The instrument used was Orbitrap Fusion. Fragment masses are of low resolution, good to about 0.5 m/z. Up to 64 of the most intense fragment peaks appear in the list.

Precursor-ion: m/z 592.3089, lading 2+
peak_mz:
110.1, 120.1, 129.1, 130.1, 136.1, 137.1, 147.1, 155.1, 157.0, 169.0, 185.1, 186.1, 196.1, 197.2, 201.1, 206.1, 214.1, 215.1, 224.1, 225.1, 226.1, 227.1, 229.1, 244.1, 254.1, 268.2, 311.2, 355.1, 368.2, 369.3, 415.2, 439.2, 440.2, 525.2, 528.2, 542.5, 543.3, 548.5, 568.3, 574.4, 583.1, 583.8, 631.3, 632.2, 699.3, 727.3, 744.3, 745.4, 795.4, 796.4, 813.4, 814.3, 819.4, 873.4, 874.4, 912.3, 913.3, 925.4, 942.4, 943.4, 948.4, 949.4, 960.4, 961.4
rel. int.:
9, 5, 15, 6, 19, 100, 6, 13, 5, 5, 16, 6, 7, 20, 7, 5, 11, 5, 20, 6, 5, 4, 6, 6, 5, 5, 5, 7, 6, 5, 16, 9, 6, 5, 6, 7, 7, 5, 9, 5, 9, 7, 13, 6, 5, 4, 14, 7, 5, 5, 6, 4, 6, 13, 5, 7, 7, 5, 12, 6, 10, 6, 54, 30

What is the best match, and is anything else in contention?
SK(+8.01)SEITDMVR(+10.01)
Reliability: confident

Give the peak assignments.
185.1	y1
196.1	a2
206.1	b2-H2O
224.1	b2
311.2	b3
415.2	y3
440.2	b4
583.1	prec-H2O 2+
631.3	y5
632.2	y5 M+1
727.3	y6-NH3
744.3	y6
745.4	y6 M+1
873.4	y7
874.4	y7 M+1
942.4	y8-H2O
960.4	y8
961.4	y8 M+1

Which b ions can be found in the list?
b2, b3 and b4.

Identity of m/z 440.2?
What appears at m/z 440.2 is b4, namely the first 4 residues (SKSE), charge 1+.